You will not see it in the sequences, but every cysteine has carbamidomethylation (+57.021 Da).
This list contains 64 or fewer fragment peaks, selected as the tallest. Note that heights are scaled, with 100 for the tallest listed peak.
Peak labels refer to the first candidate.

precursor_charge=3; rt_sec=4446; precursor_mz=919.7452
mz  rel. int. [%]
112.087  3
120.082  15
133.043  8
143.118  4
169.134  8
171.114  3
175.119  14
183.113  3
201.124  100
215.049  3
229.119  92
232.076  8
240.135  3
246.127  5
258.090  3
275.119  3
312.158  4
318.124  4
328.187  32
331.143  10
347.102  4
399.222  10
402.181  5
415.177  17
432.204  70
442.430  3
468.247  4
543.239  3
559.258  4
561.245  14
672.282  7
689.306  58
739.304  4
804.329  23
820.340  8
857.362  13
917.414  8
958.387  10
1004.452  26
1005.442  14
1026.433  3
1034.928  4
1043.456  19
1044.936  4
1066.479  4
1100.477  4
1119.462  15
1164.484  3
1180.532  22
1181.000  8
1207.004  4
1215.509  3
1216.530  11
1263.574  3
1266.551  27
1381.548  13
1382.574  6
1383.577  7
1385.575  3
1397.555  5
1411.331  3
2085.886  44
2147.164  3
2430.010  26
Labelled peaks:
y1 +R: 175.119
y3 +PC: 432.204
y4 +E: 561.245
y5 +Q: 689.306
y6 +D: 804.329
y7 +L: 917.414
y8 +S: 1004.452
y9 +D: 1119.462
y10 +F: 1266.551
y11 +D: 1381.548
y16²⁺: 958.387
y18 +GI: 2085.886
y18²⁺: 1043.456
y21 +ACI: 2430.010
y21²⁺: 1215.509
b2 +DL: 229.119
b3 +V: 328.187
b4 +A: 399.222
b5 +C: 559.258
b10: 1066.479
b11 +N: 1180.532
y2-NH3: 318.124
y3-NH3: 415.177
y4-H2O: 543.239
y5-NH3: 672.282
y18-NH3²⁺: 1034.928
y21-NH3²⁺: 1207.004
a2: 201.124
int(VA-CO): 143.118
int(VA): 171.114
int(AC): 232.076
int(PC): 258.090
int(PVD): 312.158
int(VAC): 331.143
int(ACIG): 402.181
imm R-NH3: 112.087
imm F: 120.082
imm C(cam): 133.043
Candidate peptides: {"DLVACIGISDNPVDFDSLDQEPCR with a sodium ion in place of a proton (+21.982 Da) (unlocalised)": "90%"}

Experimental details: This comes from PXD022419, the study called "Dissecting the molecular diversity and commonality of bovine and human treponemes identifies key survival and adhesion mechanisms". Comparative genomics of bovine digital dermatitis treponemes, human treponemes and a bovine gastrointestinal treponeme, supported by shotgun proteomics of the sequenced strains grown in routine culture. Proteomes were used to confirm expression of genes unique to bovine strains, such as the phosphate utilisation cluster and the mannuronic acid sugar pathway. Experimental condition: material: cell pellet. Protein digestion was performed with trypsin. Acquisition was done on Q Exactive.